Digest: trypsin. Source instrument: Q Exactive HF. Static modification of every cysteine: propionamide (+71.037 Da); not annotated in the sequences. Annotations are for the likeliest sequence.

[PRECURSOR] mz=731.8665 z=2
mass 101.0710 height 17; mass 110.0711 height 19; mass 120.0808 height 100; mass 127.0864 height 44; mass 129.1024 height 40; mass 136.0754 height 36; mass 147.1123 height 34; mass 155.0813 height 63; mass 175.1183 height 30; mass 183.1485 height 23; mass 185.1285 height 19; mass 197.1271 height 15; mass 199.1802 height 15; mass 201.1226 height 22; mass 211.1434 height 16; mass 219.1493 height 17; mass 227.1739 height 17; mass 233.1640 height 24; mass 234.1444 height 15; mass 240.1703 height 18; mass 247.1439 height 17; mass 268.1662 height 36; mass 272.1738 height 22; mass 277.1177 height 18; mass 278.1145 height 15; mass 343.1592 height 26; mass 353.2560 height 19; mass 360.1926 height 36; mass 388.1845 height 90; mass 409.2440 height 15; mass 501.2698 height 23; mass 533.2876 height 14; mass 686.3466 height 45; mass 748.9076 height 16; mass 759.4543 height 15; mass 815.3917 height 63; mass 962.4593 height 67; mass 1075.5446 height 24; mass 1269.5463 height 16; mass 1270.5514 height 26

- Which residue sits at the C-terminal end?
  Lysine (K).

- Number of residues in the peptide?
  Residue count: 11.

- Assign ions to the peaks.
  y1 +K at 147.1123, y3 +YV at 409.2440, y5 +YN at 686.3466, y6 +E at 815.3917, y7 +F at 962.4593, y8 +L at 1075.5446, b3 +[Gln->pyro-Glu]-QYI at 388.1845, b4 +L at 501.2698, y1-H2O at 129.1024, a3 at 360.1926, int(IL-CO) at 199.1802, int(IL) at 227.1739, int(FE) at 277.1177, int(YN) at 278.1145, Q immonium at 101.0710, F immonium at 120.0808, Y immonium at 136.0754

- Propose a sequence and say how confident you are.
  [Gln->pyro-Glu]-QYILFEYNYVK (high)

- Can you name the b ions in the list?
  b3 and b4.